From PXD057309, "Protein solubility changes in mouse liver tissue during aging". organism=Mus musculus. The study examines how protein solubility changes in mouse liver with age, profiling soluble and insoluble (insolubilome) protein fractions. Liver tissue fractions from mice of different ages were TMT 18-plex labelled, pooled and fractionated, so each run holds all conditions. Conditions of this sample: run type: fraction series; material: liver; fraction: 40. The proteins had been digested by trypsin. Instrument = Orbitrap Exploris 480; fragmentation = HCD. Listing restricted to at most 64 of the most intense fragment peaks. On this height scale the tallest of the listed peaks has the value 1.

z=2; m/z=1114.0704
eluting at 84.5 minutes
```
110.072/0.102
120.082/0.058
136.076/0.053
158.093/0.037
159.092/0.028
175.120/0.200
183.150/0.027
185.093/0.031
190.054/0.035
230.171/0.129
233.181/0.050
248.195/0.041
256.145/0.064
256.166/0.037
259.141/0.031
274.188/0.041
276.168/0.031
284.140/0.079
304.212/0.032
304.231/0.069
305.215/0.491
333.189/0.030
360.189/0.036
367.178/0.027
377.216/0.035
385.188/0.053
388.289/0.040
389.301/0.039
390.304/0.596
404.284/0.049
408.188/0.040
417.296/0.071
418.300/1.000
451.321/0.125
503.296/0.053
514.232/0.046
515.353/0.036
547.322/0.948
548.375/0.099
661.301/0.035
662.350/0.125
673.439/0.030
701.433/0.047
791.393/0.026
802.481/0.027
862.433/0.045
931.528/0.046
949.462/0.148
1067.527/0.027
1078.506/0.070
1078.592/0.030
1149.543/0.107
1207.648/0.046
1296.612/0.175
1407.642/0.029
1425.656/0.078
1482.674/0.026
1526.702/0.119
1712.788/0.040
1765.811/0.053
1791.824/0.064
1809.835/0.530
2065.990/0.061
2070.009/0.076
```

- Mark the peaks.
  175.120 y(1) +R, 276.168 y(2) +T, 377.216 y(3) +T, 547.322 y(5) +GL, 662.350 y(6) +D, 791.393 y(7) +E, 862.433 y(8) +A, 949.462 y(9) +S, 1078.506 y(10) +E, 1149.543 y(11) +A, 1296.612 y(12) +F, 1425.656 y(13) +E, 1526.702 y(14) +T, 1712.788 y(15) +W, 1809.835 y(16) +P, 418.300 b(1) +[+304.2071]-L, 515.353 b(2) +P, 701.433 b(3) +W, 802.481 b(4) +T, 931.528 b(5) +E, 1078.592 b(6) +F, 158.093 y(1)-NH3, 259.141 y(2)-NH3, 360.189 y(3)-NH3, 1407.642 y(13)-H2O, 1791.824 y(16)-H2O, 390.304 a(1), 673.439 a(3), 256.145 internal-PW-CO, 284.140 internal-PW, 367.178 internal-PWT-H2O, 385.188 internal-PWT, 514.232 internal-PWTE, 661.301 internal-PWTEF, 120.082 F immonium, 159.092 W immonium, 305.215 whole tag

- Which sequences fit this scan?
  [+304.2071]-LPWTEFAESAEDGLTTR (confidence 99%)

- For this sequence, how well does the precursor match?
  The calculated m/z is 1114.0637, so the error is +6.0 ppm.

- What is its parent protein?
  Beta-ureidopropionase (Upb1, Q8VC97), residues 133 to 149.